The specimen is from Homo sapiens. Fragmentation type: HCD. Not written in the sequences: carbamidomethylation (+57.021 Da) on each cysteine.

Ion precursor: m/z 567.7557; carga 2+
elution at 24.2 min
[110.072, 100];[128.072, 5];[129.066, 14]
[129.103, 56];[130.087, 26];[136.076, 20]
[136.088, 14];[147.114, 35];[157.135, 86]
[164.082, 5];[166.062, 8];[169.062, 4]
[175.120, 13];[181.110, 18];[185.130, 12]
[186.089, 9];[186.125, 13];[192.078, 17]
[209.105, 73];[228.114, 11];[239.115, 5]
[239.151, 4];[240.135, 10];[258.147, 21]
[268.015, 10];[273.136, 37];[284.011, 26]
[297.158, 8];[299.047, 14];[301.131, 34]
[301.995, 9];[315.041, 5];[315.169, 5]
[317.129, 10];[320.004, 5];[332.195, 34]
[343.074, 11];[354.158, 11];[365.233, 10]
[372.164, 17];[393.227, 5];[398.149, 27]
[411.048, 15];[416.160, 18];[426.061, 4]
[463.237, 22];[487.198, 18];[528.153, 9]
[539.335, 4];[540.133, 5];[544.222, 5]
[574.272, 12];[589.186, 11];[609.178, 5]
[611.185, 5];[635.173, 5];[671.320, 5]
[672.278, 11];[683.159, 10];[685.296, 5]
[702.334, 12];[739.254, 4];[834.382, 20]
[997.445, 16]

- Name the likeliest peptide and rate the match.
  HYDQQMGQK
Certainty: firm

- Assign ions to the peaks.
  147.114: y_1
332.195: y_3
463.237: y_4
834.382: y_7
997.445: y_8
301.131: b_2
416.160: b_3
544.222: b_4
672.278: b_5
129.103: y_1-H2O
130.087: y_1-NH3
258.147: y_2-NH3
315.169: y_3-NH3
574.272: y_5-NH3
702.334: y_6-NH3
398.149: b_3-H2O
273.136: a_2
186.089: internal-GQ
317.129: internal-QMG
110.072: imm(H)
136.076: imm(Y)

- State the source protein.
  Guanylate-binding protein 3 (GBP3, Q9H0R5), residues 332 to 340; number of other genes with the same peptide: 1.

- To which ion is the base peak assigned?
  m/z 110.072 corresponds to imm(H), i.e. the immonium ion of histidine.

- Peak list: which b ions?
  b2, b3, b4 and b5.

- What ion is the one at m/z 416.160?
  m/z: 416.160 | Ion: b_3 | Description: the first 3 residues (HYD), charge 1+